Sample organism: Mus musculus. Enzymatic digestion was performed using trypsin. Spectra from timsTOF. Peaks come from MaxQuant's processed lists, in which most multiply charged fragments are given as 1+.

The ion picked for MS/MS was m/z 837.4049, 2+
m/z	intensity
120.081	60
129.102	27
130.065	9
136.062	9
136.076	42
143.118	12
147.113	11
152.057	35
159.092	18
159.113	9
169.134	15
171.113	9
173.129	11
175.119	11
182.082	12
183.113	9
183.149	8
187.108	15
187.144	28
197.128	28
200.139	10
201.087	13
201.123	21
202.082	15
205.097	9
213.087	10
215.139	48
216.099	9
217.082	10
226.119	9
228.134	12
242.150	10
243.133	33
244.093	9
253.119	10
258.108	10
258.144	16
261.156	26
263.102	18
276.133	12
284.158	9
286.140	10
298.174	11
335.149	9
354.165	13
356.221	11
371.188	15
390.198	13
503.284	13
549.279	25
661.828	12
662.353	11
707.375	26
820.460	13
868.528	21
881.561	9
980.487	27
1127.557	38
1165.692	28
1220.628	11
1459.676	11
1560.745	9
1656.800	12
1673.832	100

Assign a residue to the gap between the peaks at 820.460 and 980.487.
The residue matching the gap of 160.027 is cysteine (C) with carbamidomethylation, residue mass 160.031.

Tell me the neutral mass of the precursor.
Computed: 1672.795 Da. Method: (m/z − 1.00728) × 2.

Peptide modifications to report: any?
Yes, it bears carbamidomethylation on C7.

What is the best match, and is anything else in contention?
  ITSNMFC[+57.0215]LGFLEGGK: 99%

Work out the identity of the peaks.
mz,ion
120.08,imm. F
129.10,y1-H2O
147.11,y1
187.11,y2-NH3
187.14,a2
197.13,b2-H2O
215.14,b2
244.09,int(EGG)
261.16,y3
284.16,b3-H2O
390.20,y4
503.28,y5
707.38,y7
820.46,y8
980.49,y9
1127.56,y10
1459.68,y13

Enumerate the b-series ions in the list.
b2.

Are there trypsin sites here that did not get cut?
Missed sites: 0.